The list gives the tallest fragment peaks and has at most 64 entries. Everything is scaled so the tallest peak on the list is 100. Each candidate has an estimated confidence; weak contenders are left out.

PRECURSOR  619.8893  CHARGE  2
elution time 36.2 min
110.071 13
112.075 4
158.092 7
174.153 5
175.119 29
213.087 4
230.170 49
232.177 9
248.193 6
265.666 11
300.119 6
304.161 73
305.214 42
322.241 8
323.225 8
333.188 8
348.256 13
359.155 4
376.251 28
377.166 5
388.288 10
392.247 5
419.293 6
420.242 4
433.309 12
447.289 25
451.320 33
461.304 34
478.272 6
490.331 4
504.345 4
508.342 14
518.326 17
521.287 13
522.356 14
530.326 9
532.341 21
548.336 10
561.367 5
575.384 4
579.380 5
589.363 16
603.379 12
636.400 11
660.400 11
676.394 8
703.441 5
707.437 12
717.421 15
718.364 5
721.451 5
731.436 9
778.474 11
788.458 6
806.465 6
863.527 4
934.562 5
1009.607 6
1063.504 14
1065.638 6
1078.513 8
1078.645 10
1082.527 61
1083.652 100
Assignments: 451.320 (y1+ +K[TMTpro]), 522.356 (y2+ +A), 721.451 (y4+ +AQ), 863.527 (y6+ +AA), 376.251 (b1+ +[TMTpro]-A), 447.289 (b2+ +A), 518.326 (b3+ +A), 589.363 (b4+ +A), 717.421 (b5+ +Q), 788.458 (b6+ +A), 433.309 (y1-H2O+), 504.345 (y2-H2O+), 703.441 (y4-H2O+), 348.256 (a1+), 419.293 (a2+), 490.331 (a3+), 561.367 (a4+), 305.214 (cleaved tag)
Candidate sequences:
#1 [TMTpro]-AAAAQAK[TMTpro], 0.99
Theoretical neutral mass: 1237.7640 Da
Intensity explained: 27%
Protein: Ribitol-5-phosphate xylosyltransferase 1 (Rxylt1, Q8VDX6)
Taxon: Mus musculus
Stretches of unproven order: none

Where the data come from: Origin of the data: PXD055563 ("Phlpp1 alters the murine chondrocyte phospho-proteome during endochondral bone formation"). The sample was prepared from Mus musculus. The sample: material: chondrocytes; extract: total protein (unenriched); fraction: 08. The protease used was trypsin. The mass spectrometer was Orbitrap Fusion Lumos.